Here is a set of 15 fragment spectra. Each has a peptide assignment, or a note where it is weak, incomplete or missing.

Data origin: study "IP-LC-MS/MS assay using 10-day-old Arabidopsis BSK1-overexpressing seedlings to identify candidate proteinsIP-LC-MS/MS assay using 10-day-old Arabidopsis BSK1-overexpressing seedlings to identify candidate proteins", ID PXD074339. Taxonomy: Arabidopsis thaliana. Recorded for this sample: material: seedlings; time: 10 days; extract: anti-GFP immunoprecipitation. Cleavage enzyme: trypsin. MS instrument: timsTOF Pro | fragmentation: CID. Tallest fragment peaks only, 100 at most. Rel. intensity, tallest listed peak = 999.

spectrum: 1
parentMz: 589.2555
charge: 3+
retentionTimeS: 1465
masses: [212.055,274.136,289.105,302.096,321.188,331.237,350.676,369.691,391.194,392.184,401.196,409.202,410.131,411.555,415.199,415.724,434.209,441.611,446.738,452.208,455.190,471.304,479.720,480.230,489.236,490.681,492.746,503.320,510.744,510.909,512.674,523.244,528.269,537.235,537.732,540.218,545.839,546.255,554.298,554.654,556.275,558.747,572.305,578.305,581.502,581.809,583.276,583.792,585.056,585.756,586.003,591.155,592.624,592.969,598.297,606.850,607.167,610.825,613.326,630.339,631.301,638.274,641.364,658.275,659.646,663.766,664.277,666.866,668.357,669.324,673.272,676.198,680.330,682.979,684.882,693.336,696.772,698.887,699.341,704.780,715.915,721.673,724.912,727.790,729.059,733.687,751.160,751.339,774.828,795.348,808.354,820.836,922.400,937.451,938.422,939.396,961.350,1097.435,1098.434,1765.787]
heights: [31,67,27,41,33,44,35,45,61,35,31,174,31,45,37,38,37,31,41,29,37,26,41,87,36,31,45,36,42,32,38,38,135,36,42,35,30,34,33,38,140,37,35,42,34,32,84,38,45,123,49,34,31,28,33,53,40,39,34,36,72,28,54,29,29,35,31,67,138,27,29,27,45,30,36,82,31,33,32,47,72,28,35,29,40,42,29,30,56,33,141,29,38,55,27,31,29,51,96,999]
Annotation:
331.237  y3
578.305  y5
693.336  y6
808.354  y7
1097.435  y9
409.202  b3
556.275  b4
415.199  b6²⁺
479.720  b7²⁺
537.235  b8²⁺
638.274  b10²⁺
774.828  b12²⁺
540.218  y9-H2O²⁺
391.194  b3-H2O
583.276  precursor-H2O³⁺
1765.787  precursor
537.732  b8²⁺ isotope
Potential peptides:
* RDHFLC(cam)EDDSC(cam)LAK, 90%
Order taken from the database: R1-H3, A13-K14

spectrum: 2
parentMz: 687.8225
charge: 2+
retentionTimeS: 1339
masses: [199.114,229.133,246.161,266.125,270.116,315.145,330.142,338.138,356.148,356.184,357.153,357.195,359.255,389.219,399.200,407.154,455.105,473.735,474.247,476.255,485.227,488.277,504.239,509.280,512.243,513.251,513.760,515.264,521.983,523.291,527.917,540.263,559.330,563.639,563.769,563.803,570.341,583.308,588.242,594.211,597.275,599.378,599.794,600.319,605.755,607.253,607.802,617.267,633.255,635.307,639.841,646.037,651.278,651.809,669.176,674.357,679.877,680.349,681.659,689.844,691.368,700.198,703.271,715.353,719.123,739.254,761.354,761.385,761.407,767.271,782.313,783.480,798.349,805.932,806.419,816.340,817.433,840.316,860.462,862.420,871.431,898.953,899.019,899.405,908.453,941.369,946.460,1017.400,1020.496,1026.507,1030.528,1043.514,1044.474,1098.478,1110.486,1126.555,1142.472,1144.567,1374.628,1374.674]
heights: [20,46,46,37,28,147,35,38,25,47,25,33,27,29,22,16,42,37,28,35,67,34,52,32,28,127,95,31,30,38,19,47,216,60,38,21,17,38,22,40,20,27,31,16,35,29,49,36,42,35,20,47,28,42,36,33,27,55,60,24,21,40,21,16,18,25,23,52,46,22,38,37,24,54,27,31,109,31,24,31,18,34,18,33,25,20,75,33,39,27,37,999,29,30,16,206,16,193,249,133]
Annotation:
246.161  y2
559.330  y5
946.460  y8
473.735  y8²⁺
1043.514  y9
1144.567  y10
816.340  b7
229.133  y2-NH3
1126.555  y10-H2O
338.138  internal PEE-H2O
356.148  internal PEE
Potential peptides:
* ETTPEEEAEIAR, 90%
Order taken from the database: E1-T2, A8-I10, A11-R12

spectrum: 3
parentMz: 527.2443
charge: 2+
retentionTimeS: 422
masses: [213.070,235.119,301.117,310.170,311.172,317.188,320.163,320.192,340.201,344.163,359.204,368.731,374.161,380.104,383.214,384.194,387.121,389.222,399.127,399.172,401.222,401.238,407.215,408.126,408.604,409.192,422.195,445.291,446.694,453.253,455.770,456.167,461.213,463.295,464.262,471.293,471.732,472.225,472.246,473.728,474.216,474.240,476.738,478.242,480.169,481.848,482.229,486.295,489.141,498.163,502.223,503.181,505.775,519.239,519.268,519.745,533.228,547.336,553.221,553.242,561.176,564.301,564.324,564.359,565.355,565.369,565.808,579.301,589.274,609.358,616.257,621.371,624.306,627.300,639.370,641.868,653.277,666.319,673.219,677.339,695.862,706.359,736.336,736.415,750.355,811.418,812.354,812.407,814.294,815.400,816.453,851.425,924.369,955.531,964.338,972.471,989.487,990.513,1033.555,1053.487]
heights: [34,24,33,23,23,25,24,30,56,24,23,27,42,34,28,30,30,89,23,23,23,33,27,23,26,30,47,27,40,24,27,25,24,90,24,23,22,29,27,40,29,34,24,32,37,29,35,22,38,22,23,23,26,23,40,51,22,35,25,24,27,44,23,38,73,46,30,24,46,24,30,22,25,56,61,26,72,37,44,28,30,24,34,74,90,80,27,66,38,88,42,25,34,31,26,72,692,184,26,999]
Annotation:
401.222  y3
750.355  y6
653.277  b5
384.194  y3-NH3
589.274  b5-CH4SO
Potential peptides:
* M(ox)RGEYPER, 75%

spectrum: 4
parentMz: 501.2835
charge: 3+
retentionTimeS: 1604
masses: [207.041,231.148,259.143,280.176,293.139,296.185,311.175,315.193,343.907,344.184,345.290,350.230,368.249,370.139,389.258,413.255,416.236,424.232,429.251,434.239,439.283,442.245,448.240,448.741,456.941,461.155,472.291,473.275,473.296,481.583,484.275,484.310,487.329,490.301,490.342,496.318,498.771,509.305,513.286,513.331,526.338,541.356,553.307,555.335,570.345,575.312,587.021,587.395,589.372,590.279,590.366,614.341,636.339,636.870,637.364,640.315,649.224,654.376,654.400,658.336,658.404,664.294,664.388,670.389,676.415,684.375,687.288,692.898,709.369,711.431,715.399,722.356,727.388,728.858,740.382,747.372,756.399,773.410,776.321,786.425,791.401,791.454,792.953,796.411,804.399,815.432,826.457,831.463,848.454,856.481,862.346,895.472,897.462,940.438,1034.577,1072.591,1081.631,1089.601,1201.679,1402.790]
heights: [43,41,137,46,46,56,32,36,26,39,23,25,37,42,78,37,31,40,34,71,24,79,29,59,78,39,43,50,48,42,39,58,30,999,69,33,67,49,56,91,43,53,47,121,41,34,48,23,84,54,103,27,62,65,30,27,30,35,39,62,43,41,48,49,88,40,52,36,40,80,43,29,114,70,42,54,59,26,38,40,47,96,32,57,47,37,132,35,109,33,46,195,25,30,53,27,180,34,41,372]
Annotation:
389.258  y3
490.301  y4
589.372  y5
676.415  y6
848.454  y8
1089.601  y11
1402.790  y15
413.255  b5
654.400  b8
711.431  b9
826.457  b10
259.143  y2-NH3
472.291  y4-H2O
473.275  y4-NH3
658.404  y6-H2O
1072.591  y11-NH3
664.388  y14-H2O²⁺
692.898  y15-H2O²⁺
637.364  b8-NH3
895.472  b11-H2O
448.240  b11-H2O²⁺
Potential peptides:
* VGGKAGALGDSVTITR, 90%
Order taken from the database: G2-A5, G6-L8, I14-R16

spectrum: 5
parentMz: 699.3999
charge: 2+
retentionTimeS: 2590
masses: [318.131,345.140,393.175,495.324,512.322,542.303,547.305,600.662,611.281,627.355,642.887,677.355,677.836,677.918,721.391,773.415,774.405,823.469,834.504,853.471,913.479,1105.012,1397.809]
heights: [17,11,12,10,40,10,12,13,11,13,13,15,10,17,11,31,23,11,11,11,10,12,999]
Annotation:
547.305  y4
512.322  b4
Potential peptides:
* LLERLPELVC(cam)R, 60%

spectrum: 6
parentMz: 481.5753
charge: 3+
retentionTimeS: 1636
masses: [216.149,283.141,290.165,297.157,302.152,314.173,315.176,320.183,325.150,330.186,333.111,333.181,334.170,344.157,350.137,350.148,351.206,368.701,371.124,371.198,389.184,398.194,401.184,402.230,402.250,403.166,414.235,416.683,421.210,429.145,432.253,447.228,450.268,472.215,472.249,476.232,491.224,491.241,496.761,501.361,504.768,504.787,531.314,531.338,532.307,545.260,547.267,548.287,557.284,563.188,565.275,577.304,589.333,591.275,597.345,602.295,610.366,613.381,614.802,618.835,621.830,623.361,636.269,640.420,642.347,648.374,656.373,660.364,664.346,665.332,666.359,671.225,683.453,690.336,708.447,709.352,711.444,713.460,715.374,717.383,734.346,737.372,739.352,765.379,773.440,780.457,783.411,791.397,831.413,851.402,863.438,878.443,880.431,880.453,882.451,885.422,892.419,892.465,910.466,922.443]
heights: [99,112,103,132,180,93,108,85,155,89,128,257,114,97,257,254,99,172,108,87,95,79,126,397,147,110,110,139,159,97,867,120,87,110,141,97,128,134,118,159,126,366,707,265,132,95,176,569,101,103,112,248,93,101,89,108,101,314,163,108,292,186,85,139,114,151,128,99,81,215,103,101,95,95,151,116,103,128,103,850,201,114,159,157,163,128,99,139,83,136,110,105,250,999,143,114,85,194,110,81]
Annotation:
333.181  y3
432.253  y4
531.314  y5
660.364  y6
717.383  y7
880.431  y8
504.768  y9²⁺
548.287  y10²⁺
621.830  y11²⁺
414.235  y4-H2O
642.347  y6-H2O
547.267  b10-NH3²⁺
314.173  internal VVD
350.137  internal YGE
Potential peptides:
* EAFSKYGEVVDAK, 99%
Order taken from the database: E1-A2, D11-K13

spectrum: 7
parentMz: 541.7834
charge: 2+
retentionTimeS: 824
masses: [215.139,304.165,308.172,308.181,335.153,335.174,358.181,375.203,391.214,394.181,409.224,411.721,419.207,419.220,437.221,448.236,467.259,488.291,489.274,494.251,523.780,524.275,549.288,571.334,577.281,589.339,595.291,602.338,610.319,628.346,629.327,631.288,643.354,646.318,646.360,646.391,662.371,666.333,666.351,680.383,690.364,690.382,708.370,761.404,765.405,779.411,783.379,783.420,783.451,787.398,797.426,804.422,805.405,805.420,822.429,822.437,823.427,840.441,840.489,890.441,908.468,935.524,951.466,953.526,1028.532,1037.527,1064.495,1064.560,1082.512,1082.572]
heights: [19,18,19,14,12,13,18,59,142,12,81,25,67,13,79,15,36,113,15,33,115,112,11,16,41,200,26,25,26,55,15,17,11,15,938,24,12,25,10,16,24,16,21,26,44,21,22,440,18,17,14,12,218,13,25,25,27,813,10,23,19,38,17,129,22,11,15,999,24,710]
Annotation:
304.165  y2
375.203  y3
488.291  y4
589.339  y5
646.360  y6
783.420  y7
840.441  y8
953.526  y9
437.221  b4
595.291  b6
708.370  b7
779.411  b8
908.468  b9
358.181  y3-NH3
571.334  y5-H2O
628.346  y6-H2O
629.327  y6-NH3
765.405  y7-H2O
822.429  y8-H2O
823.427  y8-NH3
411.721  y8-H2O²⁺
935.524  y9-H2O
419.207  b4-H2O
577.281  b6-H2O
690.364  b7-H2O
761.404  b8-H2O
890.441  b9-H2O
215.139  a2
409.224  a4
680.383  a7
1082.572  precursor
Potential peptides:
* EIGHGTLAER, 99%
Order taken from the database: none

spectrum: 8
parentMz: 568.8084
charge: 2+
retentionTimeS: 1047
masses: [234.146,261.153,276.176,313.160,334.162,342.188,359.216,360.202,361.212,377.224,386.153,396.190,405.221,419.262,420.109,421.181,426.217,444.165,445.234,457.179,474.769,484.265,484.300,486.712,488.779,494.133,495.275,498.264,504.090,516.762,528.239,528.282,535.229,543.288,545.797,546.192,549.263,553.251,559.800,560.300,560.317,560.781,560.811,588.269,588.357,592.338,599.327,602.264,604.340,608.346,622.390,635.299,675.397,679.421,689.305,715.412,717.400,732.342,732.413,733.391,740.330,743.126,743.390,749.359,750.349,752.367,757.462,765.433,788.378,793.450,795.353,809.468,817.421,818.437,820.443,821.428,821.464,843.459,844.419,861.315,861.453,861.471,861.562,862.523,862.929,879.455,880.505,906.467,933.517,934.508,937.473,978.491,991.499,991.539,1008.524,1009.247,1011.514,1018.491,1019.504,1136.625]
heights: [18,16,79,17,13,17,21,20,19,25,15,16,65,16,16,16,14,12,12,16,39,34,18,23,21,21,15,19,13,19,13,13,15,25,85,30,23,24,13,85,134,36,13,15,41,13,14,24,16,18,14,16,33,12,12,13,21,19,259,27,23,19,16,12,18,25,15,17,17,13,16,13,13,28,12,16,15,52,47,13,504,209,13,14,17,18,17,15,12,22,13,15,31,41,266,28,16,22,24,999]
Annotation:
588.357  y5
675.397  y6
732.413  y7
861.453  y8
1008.524  y9
276.176  b2
405.221  b3
549.263  b5
750.349  b7
484.300  y4-NH3
843.459  y8-H2O
844.419  y8-NH3
991.499  y9-NH3
732.342  b7-H2O
377.224  a3
559.800  precursor-H2O²⁺
560.300  precursor-NH3²⁺
1136.625  precursor
421.181  internal FEGS
Potential peptides:
* KFEGSSNLVR, 99%
Protein's organism: Arabidopsis thaliana | Order taken from the database: S6-N7, L8-R10

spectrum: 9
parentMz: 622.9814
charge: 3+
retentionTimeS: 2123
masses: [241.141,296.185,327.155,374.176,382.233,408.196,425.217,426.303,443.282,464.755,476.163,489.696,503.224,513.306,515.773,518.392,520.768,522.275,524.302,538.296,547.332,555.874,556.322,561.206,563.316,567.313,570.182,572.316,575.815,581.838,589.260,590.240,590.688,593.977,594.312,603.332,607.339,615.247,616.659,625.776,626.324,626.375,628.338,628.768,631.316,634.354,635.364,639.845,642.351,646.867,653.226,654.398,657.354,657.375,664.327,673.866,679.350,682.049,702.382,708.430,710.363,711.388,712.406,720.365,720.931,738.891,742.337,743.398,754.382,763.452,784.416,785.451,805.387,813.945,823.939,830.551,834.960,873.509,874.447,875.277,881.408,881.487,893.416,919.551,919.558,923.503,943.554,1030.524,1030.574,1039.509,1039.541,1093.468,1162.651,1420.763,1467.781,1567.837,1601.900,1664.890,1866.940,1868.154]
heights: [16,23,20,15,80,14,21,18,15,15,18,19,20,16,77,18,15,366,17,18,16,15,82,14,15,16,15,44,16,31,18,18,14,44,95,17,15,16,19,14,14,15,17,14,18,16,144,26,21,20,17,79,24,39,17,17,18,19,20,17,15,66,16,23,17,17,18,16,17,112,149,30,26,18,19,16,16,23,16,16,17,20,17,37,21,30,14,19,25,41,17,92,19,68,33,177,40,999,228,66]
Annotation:
425.217  y3
522.275  y4
635.364  y5
763.452  y6
382.233  y6²⁺
919.551  y8
581.838  y10²⁺
1420.763  y12
1567.837  y13
784.416  y13²⁺
1664.890  y14
593.977  y15³⁺
503.224  b9²⁺
408.196  y3-NH3
702.382  y12-NH3²⁺
823.939  y14-H2O²⁺
1866.940  precursor
374.176  internal PFE
631.316  internal PFEEK
Potential peptides:
* SDPFEEKDGVKLPSYR, 99%
Order taken from the database: K7-D8, S14-R16

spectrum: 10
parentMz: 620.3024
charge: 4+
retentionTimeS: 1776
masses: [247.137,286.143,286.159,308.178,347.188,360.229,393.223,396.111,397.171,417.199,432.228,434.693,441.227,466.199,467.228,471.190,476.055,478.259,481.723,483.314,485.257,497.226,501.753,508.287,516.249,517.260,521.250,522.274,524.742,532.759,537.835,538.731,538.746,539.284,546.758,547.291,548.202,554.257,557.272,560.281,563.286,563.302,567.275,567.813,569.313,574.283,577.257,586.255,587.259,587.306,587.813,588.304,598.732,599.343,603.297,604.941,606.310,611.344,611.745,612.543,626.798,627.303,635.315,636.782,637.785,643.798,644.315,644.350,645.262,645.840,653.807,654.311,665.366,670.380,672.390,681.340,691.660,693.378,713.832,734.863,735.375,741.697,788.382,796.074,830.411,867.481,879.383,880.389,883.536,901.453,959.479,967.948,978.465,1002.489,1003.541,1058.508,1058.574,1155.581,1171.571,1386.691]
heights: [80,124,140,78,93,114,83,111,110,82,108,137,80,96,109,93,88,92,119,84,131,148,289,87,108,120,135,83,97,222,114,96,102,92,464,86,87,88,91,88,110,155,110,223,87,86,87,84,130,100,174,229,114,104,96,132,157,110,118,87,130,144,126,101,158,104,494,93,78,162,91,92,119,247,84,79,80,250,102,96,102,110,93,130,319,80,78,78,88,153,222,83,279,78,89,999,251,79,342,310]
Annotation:
485.257  y3
670.380  y5
830.411  y6
901.453  y7
1002.489  y8
501.753  y8²⁺
644.315  y11²⁺
1386.691  y12
741.697  y19³⁺
393.223  b4
978.465  b9
546.758  b10²⁺
653.807  b12²⁺
521.250  y9-H2O²⁺
1155.581  y10-NH3
635.315  y11-H2O²⁺
286.143  internal DLG
417.199  internal AC(cam)GK
654.311  b12²⁺ isotope
Potential peptides:
* VGVHHYNGNNVDLGTAC(cam)GKYFR, 90%
Order taken from the database: V1-V3, H5-N9, L13-G14, G18-K19, Y20-R22

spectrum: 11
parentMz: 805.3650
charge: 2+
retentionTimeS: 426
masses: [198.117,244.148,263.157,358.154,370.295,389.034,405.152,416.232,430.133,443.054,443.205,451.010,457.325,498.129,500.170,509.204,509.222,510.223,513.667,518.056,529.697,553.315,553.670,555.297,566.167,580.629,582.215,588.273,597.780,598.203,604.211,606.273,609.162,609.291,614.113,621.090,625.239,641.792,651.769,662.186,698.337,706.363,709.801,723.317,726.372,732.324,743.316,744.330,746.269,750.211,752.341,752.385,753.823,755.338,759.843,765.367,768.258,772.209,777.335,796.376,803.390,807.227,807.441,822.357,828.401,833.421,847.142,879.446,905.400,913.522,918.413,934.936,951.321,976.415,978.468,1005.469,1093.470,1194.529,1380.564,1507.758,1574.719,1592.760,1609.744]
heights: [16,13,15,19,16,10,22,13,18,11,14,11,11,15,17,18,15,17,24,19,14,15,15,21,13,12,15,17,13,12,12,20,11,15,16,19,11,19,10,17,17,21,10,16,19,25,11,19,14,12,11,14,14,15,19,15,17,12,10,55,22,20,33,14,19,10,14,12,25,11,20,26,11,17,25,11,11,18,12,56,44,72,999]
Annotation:
606.273  y5
1093.470  y10
1194.529  y11
1380.564  y13
905.400  b9
732.324  b14²⁺
588.273  y5-H2O
723.317  b14-H2O²⁺
796.376  precursor-H2O²⁺
1609.744  precursor
Potential peptides:
* TKGETDGDTVEENSK, 90%
Order taken from the database: T1-K2, G3-E4, D6-T9, E11-S14

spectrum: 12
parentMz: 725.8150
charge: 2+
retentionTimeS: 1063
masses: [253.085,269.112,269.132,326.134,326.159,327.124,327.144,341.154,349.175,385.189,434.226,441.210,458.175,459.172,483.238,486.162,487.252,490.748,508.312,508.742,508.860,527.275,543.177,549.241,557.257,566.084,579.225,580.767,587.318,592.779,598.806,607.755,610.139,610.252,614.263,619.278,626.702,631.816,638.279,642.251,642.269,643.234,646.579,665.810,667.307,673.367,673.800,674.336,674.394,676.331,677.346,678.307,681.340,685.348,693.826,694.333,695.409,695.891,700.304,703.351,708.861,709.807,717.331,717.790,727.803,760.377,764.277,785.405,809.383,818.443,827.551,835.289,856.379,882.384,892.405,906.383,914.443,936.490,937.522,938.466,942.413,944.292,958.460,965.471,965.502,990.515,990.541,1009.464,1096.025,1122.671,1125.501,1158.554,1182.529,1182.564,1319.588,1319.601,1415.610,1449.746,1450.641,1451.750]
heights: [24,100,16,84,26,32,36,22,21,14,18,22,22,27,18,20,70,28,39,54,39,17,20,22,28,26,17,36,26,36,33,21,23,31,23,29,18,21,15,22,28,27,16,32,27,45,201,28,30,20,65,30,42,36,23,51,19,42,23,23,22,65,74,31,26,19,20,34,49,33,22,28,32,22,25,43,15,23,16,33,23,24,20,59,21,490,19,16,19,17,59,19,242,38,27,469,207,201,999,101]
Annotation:
809.383  y6
965.471  y8
483.238  y8²⁺
1125.501  y9
1182.529  y10
1319.588  y11
269.112  b2
326.134  b3
486.162  b4
543.177  b5
642.251  b6
Potential peptides:
* MHGC(cam)GVYEVNER, 90%
Order taken from the database: Y7-R12

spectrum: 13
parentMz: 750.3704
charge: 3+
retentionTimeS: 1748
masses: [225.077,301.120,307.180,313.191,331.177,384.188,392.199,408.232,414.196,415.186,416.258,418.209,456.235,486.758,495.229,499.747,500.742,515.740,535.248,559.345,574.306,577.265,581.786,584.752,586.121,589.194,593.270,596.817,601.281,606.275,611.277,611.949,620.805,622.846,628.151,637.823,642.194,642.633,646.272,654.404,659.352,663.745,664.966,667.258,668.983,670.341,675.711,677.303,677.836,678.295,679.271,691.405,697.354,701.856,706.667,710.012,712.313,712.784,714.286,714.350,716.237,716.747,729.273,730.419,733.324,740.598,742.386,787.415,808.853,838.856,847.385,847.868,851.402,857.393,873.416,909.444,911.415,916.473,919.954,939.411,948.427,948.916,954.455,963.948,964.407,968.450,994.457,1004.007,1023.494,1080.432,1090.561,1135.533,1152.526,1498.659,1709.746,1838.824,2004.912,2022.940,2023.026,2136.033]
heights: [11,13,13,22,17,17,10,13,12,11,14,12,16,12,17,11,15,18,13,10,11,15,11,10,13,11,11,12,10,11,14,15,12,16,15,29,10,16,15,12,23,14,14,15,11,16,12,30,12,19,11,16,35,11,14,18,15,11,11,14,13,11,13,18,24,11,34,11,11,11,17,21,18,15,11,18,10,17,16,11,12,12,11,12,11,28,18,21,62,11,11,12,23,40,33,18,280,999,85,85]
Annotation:
408.232  y3
909.444  y7
1023.494  y8
1152.526  y9
677.303  y11²⁺
1838.824  y15
642.633  y16³⁺
2022.940  y17
2136.033  y18
714.350  b13²⁺
611.277  y10-H2O²⁺
733.324  y12-NH3²⁺
847.385  y14-NH3²⁺
911.415  y15-NH3²⁺
954.455  y16-H2O²⁺
2004.912  y17-H2O
313.191  internal PSK
Potential peptides:
* LLPSKDIENSENSYNHNFK, 75%

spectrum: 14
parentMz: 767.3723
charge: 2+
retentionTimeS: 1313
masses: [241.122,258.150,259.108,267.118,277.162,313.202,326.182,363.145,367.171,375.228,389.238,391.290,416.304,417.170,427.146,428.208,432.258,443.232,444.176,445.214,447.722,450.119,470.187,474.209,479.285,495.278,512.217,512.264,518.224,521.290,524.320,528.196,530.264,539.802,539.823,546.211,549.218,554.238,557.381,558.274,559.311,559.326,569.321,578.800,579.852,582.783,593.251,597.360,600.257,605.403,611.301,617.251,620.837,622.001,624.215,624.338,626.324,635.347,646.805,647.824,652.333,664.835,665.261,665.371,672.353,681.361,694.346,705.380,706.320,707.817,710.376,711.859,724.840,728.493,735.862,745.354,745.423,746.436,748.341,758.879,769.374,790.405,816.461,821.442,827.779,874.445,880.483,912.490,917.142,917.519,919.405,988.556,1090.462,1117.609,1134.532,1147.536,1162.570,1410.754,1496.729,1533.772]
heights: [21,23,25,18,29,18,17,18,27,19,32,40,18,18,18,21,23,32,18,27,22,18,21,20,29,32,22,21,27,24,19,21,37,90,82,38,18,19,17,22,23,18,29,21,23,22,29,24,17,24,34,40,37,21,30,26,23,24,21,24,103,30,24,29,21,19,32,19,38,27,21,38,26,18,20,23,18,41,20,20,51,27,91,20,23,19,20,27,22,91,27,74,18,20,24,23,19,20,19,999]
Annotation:
416.304  y3
745.423  y6
816.461  y7
917.519  y8
988.556  y9
1117.609  y10
559.311  y10²⁺
652.333  y12²⁺
417.170  b4
546.211  b5
617.251  b6
528.196  b5-H2O
758.879  precursor-NH3²⁺
Potential peptides:
* TEGEEATAEAEKLR, 90%
Order taken from the database: T1-E2, G3-E4, E9-E11, K12-R14

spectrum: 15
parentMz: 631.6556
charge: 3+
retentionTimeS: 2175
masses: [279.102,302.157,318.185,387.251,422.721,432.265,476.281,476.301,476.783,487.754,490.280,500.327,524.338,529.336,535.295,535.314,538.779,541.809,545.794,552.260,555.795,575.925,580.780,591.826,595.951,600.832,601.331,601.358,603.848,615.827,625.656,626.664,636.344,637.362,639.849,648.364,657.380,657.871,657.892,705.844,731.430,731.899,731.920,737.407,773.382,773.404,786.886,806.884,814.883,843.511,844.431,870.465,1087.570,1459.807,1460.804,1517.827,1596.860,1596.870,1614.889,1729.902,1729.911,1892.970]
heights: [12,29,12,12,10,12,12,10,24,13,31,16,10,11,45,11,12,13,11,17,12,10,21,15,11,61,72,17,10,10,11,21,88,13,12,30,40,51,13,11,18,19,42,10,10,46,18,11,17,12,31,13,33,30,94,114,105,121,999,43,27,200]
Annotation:
535.295  y5
636.344  y6
773.382  y7
844.431  y8
422.721  y8²⁺
1087.570  y10
600.832  y11²⁺
657.380  y12²⁺
1460.804  y13
1517.827  y14
1614.889  y15
1729.902  y16
279.102  b2
591.826  y11-H2O²⁺
648.364  y12-H2O²⁺
1596.860  y15-H2O
625.656  precursor-H2O³⁺
1892.970  precursor
318.185  internal GFL
601.331  y11²⁺ isotope
Potential peptides:
* YDPGFLIDKAHTATTSR, 90%
Order taken from the database: D8-K9, A13-R17